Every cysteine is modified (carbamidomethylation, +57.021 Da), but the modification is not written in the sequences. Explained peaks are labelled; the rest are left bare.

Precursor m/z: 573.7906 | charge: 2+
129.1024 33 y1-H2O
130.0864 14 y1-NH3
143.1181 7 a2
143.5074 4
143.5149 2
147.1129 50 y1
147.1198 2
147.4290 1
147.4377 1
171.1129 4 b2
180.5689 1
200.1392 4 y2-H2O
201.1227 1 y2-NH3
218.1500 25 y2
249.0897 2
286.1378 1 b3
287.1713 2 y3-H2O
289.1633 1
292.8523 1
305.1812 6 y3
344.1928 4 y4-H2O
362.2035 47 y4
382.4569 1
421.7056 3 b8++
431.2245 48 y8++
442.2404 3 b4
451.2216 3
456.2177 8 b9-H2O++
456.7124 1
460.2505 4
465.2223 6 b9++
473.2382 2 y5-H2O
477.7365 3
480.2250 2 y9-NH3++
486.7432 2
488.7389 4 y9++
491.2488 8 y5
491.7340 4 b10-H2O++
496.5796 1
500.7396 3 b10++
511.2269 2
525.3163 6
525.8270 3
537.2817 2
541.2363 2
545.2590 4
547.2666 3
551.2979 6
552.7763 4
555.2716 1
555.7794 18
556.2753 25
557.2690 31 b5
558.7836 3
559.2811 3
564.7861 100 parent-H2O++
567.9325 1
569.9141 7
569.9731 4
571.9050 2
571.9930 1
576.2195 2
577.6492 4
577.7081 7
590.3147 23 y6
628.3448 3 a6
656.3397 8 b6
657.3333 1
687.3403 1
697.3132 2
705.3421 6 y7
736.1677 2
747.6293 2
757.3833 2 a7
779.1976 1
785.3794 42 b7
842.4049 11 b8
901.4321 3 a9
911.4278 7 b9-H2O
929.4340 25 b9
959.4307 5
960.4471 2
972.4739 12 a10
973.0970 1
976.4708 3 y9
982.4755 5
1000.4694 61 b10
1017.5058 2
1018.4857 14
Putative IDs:
  GIDRDVEGSAK: almost certain, 99%
PTMs: none | Precursor mass error: -0.9 ppm | Intensity explained: 78% | Bonds covered: 9 of 10 | Neutral mass: 1145.567 Da | Residues the ladder does not order: G1-I2

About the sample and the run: The peptide ions were fragmented by HCD. No biological sample was used; the peptides were synthesised.